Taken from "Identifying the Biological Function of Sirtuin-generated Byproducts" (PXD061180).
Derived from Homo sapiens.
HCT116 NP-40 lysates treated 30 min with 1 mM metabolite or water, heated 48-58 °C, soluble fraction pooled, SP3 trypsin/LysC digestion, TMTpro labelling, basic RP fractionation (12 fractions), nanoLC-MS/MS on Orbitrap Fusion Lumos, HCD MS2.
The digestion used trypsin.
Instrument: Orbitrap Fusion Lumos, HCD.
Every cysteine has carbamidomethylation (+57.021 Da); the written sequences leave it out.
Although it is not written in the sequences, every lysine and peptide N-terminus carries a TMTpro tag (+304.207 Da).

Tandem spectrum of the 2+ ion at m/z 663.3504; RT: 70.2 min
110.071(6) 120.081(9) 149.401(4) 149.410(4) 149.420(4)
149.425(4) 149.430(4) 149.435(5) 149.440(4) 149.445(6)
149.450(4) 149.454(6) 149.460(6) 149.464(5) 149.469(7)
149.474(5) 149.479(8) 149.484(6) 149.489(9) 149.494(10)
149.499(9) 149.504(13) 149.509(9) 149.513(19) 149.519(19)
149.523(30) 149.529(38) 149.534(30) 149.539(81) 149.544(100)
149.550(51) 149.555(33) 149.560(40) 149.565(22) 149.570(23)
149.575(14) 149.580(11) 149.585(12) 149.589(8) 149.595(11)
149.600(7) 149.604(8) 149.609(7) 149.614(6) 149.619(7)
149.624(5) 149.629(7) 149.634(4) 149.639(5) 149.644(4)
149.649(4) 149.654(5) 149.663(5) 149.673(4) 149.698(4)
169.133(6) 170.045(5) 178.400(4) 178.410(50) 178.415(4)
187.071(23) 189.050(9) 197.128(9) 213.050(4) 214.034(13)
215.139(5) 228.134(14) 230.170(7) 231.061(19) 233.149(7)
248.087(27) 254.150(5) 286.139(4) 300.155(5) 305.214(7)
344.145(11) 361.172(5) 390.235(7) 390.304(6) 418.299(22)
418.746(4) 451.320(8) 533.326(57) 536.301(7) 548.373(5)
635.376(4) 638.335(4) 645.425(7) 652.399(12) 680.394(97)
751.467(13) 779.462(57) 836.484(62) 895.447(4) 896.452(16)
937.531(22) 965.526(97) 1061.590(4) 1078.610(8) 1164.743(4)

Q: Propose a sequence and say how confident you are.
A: IDFVGELND
Match probability: 99%
Could also be: -

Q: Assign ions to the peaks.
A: b6 (965.526), b3 (680.394), b5 (836.484), b2 (533.326), b4 (779.462), y2 (248.087), a6 (937.531), b1 (418.299), y2-NH3 (231.061), a4 (751.467), a3 (652.399), y3-NH3 (344.145), immonium F (120.081), b7 (1078.610), cleaved tag (305.214), a1 (390.304), int GEL (300.155), y3 (361.172), int VGE (286.139)

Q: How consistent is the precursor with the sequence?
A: The calculated value is m/z 663.3490, and the resulting error is +2.0 ppm.

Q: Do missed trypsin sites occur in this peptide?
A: None were missed.

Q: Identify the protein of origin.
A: Puromycin-sensitive aminopeptidase-like protein (NPEPPSL1, A6NEC2), residues 146 to 154 (other genes whose proteins hold it: 1).